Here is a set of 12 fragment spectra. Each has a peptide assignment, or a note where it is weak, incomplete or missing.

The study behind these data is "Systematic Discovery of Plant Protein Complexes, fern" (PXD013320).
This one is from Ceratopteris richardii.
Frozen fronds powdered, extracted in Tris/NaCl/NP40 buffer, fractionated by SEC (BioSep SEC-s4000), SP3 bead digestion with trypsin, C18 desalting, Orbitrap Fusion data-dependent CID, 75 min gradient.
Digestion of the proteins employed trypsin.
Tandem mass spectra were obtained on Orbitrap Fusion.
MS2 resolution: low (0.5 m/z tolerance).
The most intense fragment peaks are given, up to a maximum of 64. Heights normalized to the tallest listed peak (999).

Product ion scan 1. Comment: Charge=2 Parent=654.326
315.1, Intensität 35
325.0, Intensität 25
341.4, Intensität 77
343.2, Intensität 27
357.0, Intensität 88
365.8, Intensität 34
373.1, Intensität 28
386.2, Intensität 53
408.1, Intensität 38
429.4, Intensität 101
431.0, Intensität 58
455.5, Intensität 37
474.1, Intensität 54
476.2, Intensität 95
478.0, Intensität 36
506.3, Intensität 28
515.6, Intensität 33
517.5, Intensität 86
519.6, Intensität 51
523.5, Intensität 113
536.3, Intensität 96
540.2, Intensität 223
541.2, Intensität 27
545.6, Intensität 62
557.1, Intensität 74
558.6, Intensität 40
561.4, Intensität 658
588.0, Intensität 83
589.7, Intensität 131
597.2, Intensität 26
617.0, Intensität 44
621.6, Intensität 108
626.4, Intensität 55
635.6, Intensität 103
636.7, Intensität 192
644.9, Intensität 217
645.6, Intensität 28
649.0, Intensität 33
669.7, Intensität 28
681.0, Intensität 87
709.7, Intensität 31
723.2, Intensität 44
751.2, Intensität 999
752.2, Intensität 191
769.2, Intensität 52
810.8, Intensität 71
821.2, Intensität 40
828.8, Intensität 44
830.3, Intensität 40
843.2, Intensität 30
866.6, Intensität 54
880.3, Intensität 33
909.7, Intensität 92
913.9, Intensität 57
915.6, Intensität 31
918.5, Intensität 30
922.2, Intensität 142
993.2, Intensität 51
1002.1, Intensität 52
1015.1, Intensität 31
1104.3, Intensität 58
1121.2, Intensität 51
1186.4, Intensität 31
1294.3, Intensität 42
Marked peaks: 408.1 [y3], 536.3 [y4], 922.2 [y8], 561.4 [y10^2], 315.1 [b3], 386.2 [b4], 588.0 [b6]
Matches: {"DAKAMALAQM(+15.99)NK": "likely"}

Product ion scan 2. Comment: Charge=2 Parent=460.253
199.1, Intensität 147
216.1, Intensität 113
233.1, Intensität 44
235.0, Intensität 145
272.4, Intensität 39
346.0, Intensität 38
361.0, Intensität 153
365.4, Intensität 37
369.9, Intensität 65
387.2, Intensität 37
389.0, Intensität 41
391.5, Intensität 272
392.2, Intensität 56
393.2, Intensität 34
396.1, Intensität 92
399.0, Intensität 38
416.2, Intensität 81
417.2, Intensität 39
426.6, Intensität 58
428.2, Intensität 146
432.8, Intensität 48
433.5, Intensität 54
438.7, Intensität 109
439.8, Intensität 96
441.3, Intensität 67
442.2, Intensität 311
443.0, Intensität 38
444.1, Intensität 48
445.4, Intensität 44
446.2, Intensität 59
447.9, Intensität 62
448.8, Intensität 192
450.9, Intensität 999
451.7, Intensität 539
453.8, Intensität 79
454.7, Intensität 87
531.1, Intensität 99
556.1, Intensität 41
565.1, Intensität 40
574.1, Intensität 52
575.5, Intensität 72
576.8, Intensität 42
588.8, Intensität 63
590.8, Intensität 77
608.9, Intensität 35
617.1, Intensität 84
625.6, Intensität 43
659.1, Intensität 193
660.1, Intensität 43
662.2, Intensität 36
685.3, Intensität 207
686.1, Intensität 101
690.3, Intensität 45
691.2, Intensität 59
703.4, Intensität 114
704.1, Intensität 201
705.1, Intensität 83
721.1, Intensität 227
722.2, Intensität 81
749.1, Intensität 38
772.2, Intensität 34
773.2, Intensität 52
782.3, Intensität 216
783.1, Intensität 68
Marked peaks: nothing assigned
Matches: no peptide assigned

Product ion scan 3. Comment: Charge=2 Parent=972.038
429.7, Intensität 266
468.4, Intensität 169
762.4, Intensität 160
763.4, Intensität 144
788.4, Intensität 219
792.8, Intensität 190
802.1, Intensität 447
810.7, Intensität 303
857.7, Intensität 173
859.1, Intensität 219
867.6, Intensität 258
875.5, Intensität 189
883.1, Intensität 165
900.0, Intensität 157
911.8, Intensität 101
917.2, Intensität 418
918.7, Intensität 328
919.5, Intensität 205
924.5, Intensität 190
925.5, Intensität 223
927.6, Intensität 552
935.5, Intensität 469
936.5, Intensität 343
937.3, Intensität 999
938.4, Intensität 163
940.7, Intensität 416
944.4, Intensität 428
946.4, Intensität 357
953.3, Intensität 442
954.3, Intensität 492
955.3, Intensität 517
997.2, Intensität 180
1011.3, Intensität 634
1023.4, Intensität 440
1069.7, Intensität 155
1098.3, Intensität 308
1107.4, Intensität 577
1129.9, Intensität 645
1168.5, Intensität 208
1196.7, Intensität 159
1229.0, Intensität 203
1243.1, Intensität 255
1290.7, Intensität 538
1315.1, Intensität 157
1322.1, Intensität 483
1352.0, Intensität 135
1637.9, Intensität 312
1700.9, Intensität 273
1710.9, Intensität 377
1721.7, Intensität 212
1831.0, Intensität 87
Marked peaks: nothing assigned
Matches: unidentified

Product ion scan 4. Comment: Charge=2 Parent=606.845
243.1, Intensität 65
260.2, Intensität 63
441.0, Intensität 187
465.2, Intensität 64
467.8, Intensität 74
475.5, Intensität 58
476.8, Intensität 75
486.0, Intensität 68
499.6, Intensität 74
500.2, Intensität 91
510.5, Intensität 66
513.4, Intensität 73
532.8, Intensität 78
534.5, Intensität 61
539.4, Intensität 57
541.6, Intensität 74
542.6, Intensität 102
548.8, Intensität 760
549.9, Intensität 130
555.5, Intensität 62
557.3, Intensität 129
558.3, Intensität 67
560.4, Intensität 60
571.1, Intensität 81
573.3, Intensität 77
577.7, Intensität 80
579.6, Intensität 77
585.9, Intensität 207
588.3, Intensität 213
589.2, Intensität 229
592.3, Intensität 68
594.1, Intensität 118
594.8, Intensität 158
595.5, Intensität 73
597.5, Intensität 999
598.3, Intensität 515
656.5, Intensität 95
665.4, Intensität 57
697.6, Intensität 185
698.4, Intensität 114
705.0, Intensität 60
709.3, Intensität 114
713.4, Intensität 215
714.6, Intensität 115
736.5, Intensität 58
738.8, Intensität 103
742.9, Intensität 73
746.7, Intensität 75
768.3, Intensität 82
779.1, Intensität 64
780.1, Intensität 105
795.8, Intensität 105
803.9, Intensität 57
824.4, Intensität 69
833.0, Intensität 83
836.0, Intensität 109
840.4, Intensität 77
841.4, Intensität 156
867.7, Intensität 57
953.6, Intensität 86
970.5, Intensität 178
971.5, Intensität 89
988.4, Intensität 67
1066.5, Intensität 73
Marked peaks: 260.2 [y2], 656.5 [y6], 713.4 [y7], 841.4 [y8], 970.5 [y9], 243.1 [b2], 500.2 [b4], 557.3 [b5], 1066.5 [b10], 824.4 [y8-NH3], 953.6 [b9 or y9-NH3], 597.5 [p-H2O^2], 714.6 [y7 13C], 971.5 [y9 13C]
Matches: {"LEEQGPSLVLK": "probable"}

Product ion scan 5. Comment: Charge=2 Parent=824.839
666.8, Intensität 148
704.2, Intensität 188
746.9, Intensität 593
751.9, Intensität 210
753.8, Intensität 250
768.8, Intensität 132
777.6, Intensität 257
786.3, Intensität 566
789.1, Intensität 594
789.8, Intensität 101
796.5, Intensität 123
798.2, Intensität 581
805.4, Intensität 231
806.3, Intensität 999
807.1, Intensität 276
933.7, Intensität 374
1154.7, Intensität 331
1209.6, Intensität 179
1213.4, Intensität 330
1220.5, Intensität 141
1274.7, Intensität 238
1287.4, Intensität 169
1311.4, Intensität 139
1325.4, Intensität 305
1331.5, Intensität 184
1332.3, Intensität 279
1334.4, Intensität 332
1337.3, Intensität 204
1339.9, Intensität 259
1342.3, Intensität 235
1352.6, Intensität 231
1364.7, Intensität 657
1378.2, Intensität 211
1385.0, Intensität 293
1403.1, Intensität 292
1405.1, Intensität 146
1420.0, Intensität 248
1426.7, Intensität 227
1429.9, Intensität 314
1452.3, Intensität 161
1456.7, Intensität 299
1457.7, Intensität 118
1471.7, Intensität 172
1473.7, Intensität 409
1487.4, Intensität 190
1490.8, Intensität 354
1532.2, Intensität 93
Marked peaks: nothing assigned
Matches: no confident match

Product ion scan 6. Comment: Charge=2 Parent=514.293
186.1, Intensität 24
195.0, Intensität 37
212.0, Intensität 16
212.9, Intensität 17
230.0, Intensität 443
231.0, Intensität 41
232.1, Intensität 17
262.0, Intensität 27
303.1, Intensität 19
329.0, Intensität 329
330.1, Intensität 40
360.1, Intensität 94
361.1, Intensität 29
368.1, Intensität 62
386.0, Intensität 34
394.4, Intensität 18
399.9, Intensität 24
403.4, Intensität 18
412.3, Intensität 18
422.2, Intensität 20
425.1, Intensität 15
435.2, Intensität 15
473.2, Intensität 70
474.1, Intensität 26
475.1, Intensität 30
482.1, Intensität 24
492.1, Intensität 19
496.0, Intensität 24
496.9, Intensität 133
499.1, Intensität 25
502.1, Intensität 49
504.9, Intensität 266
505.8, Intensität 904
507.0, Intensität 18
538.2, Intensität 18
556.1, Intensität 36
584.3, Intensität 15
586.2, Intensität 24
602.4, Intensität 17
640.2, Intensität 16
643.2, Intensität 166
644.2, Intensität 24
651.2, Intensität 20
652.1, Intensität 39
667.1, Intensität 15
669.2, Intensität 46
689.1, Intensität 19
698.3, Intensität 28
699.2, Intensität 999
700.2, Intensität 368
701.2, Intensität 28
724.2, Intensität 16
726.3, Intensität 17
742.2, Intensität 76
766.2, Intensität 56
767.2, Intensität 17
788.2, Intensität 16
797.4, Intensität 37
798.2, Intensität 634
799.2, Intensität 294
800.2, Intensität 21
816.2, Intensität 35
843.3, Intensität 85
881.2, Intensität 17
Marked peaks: 262.0 [y2], 699.2 [y6], 798.2 [y7], 230.0 [b2], 329.0 [b3], 766.2 [b7], 504.9 [p-H2O^2], 700.2 [y6 13C], 767.2 [b7 13C], 799.2 [y7 13C]
Matches: {"TQVPQLVDK": "probable"}

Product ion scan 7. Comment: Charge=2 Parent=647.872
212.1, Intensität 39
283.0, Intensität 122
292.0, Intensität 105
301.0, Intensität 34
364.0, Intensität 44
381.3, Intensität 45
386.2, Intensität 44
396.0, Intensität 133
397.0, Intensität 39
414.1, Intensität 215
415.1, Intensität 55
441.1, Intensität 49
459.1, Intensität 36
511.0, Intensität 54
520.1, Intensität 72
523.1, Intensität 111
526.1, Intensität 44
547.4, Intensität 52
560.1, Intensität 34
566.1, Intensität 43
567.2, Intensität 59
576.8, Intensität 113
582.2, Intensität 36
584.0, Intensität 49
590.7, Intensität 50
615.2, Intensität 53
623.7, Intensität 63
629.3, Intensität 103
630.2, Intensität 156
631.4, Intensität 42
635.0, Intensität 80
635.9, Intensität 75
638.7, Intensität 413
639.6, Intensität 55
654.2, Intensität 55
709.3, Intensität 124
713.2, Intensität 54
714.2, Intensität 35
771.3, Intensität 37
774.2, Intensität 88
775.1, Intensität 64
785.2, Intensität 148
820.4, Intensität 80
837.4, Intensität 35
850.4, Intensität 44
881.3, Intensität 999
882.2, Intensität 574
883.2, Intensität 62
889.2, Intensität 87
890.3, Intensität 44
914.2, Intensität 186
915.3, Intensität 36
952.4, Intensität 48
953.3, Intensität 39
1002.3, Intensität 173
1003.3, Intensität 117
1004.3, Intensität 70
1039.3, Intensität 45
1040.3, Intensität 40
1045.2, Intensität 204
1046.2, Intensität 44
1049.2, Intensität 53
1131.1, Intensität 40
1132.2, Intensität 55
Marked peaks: 881.3 [y8], 576.8 [y11^2], 414.1 [b5], 396.0 [b5-H2O], 386.2 [a5], 638.7 [p-H2O^2], 397.0 [b5-H2O 13C], 415.1 [b5 13C], 882.2 [y8 13C]
Matches: {"AALSAPAPVQELK": "possible"}

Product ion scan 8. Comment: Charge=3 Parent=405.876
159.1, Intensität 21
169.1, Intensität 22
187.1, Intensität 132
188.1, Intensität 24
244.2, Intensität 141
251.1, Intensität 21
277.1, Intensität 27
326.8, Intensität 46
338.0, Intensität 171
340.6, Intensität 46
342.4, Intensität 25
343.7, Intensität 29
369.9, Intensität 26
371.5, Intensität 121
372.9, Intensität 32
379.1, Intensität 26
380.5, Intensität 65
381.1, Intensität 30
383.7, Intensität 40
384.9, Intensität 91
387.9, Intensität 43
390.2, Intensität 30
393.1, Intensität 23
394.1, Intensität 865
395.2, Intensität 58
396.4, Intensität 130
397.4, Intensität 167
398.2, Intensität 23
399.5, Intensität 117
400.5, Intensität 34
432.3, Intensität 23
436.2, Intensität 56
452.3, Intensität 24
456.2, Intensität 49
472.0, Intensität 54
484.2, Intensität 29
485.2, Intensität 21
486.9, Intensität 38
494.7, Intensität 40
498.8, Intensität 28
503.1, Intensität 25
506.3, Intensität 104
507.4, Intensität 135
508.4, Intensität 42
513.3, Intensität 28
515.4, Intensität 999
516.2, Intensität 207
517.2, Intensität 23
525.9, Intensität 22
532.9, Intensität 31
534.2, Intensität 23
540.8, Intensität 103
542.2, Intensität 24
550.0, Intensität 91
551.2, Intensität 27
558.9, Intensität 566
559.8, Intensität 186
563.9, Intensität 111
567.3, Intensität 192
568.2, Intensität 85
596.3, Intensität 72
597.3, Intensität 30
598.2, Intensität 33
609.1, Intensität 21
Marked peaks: 515.4 [y9^2], 558.9 [y10^2], 187.1 [b2], 506.3 [y9-H2O^2], 550.0 [y10-H2O^2 or y4]
Matches: {"VSSAAHIEVM(+15.99)R": "probable"}

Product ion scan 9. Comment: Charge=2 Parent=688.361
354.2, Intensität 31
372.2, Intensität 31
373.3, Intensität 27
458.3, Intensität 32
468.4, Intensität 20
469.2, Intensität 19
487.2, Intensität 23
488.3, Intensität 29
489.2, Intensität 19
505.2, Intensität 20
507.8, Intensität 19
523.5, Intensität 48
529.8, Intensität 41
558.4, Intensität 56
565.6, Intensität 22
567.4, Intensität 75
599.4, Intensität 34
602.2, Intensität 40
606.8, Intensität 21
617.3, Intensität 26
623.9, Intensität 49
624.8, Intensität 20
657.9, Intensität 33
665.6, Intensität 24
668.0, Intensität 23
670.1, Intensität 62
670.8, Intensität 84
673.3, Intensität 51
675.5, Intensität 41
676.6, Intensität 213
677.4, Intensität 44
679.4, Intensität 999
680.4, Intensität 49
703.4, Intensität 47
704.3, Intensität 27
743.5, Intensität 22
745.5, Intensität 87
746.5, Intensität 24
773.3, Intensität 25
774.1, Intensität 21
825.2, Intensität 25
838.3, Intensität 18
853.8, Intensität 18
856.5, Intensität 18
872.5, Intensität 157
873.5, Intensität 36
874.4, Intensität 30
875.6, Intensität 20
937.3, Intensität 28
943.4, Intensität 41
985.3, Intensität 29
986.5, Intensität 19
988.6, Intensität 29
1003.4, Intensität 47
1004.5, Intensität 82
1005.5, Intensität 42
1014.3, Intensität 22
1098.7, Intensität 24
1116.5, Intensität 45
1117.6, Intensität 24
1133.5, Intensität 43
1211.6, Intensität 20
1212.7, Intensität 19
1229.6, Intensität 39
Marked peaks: 488.3 [y4], 617.3 [y5], 745.5 [y6], 1004.5 [y8], 1133.5 [y9], 567.4 [y9^2], 623.9 [y10^2], 372.2 [b3], 1003.4 [b8], 599.4 [y5-H2O], 856.5 [y7-NH3], 354.2 [b3-H2O], 985.3 [b8-H2O], 1211.6 [b10-H2O], 679.4 [p-H2O^2], 746.5 [y6 13C], 1005.5 [y8 13C]
Matches: {"EIEMQKEDLLK": "confident"}

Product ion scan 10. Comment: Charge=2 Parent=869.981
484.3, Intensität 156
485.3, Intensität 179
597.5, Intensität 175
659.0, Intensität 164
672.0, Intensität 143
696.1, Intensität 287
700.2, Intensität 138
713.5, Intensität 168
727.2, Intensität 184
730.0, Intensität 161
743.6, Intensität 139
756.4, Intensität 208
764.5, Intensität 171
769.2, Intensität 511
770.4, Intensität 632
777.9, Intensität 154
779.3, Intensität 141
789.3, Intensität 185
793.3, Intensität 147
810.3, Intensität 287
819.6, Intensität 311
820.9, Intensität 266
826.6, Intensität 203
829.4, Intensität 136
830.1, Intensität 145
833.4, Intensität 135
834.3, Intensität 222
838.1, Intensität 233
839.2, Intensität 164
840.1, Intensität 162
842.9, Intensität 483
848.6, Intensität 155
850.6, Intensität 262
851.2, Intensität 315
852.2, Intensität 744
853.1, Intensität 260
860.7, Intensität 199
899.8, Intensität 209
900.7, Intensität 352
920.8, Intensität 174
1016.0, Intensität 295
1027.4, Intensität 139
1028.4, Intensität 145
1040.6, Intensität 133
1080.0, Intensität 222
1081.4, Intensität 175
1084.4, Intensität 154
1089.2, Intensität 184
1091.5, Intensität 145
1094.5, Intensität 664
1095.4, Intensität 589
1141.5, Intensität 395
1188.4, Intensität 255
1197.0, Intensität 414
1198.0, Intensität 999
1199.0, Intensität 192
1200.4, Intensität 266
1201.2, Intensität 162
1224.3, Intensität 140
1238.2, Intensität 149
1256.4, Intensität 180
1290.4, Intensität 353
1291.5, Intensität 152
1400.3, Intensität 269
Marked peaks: nothing assigned
Matches: no reliable match

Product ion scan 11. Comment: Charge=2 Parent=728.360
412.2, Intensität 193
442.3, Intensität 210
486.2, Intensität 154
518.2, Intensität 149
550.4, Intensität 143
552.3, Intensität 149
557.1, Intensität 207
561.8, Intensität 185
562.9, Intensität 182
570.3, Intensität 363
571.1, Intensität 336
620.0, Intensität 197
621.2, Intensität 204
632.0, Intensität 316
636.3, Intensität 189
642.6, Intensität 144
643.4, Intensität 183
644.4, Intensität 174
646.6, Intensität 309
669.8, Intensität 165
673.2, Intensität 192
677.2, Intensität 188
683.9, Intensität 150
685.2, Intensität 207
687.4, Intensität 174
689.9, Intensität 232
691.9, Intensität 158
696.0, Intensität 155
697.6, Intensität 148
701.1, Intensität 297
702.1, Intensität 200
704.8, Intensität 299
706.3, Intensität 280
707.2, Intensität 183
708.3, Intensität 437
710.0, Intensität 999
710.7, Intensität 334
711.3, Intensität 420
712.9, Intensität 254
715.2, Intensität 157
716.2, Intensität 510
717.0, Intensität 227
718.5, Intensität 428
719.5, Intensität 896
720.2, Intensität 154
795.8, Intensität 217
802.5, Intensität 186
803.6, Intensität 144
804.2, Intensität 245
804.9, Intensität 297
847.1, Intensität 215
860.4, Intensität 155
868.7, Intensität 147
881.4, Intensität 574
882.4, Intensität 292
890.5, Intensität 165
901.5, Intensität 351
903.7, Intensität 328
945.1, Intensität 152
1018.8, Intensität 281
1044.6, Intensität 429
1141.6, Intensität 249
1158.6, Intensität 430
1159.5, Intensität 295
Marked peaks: 881.4 [y7], 1044.6 [y8], 1158.6 [y9], 412.2 [b4], 719.5 [p-H2O^2], 882.4 [y7 13C], 1159.5 [y9 13C]
Matches: {"SPINYSNYQLEK": "likely"}

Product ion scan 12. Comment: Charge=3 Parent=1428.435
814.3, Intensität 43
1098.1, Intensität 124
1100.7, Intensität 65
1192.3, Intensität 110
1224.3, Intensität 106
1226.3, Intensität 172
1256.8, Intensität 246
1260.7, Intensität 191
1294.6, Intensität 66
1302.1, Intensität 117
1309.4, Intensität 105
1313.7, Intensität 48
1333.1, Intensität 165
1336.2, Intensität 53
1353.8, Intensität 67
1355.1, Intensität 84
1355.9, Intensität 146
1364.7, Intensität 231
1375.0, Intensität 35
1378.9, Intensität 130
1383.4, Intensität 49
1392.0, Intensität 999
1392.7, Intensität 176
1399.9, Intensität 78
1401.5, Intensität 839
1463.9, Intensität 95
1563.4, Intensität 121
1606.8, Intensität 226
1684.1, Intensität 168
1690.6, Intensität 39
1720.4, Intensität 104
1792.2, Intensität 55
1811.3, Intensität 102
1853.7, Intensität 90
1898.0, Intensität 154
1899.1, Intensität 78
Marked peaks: nothing assigned
Matches: no confident match